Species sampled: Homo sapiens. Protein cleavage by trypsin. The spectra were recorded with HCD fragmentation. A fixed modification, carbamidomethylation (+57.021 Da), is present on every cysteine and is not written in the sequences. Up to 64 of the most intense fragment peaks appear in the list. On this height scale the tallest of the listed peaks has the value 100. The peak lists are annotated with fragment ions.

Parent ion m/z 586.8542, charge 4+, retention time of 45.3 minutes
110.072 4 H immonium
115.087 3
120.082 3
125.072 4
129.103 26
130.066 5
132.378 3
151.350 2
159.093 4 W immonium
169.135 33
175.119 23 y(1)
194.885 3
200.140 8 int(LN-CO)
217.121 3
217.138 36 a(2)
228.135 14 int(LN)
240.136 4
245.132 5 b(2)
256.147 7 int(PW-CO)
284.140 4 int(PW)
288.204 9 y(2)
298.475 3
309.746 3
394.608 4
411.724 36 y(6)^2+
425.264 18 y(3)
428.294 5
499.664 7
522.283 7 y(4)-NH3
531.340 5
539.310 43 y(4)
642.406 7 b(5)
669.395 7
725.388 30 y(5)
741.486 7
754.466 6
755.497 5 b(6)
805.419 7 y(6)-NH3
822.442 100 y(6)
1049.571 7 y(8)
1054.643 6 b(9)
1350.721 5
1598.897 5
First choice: LMIRKLVAEKLNIPWNHIR (high, 99%)
Modifications: none
Formula: C108H182N32O24S
Explained intensity: 72%
Bond coverage: 11 of 18
Source protein: L-aminoadipate-semialdehyde dehydrogenase-phosphopantetheinyl transferase (AASDHPPT, Q9NRN7)
Protein positions: 65-83
Order not shown by the fragments: L1-M2, I3-K5, V7-E9, K10-L11, N12-I13